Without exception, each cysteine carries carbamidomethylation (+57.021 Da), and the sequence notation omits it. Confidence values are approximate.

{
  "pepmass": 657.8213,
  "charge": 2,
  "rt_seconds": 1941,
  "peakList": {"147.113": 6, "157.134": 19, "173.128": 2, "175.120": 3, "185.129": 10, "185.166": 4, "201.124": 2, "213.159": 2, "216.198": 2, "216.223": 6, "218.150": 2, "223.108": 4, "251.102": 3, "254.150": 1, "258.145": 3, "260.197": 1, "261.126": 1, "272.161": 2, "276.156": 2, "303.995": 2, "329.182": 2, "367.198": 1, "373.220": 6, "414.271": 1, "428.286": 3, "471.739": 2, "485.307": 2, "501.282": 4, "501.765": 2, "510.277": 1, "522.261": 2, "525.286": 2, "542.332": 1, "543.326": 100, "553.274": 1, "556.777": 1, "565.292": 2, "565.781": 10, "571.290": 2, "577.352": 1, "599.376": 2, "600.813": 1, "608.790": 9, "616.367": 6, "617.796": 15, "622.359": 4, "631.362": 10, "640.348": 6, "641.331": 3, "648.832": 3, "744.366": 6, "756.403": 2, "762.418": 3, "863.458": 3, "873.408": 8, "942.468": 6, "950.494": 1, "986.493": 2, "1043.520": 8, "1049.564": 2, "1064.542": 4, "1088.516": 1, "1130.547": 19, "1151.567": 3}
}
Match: YSGGSTGYNPALK (prob. 90%)
Elemental formula: C58H87N15O20
Monoisotopic mass: 1313.6252 Da
Mass error: +2.2 ppm
Explained intensity: 9%
Bonds covered: 9 of 12
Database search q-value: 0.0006
Protein's organism: Bos taurus
Interpreted peaks: 147.113 -> y1 +K; 260.197 -> y2 +L; 428.286 -> y4 +PA; 542.332 -> y5 +N; 762.418 -> y7 +GY; 863.458 -> y8 +T; 950.494 -> y9 +S; 1064.542 -> y11 +GG; 1151.567 -> y12 +S; 251.102 -> b2 +YS; 223.108 -> a2

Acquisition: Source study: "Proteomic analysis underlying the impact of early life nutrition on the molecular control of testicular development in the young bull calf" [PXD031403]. Source species: Bos taurus. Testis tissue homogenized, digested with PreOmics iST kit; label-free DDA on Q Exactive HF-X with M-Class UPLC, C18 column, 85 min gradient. Recorded for this sample: material: testes parenchyma. The protein sample was treated with trypsin for digestion. Precursor fragmentation: HCD.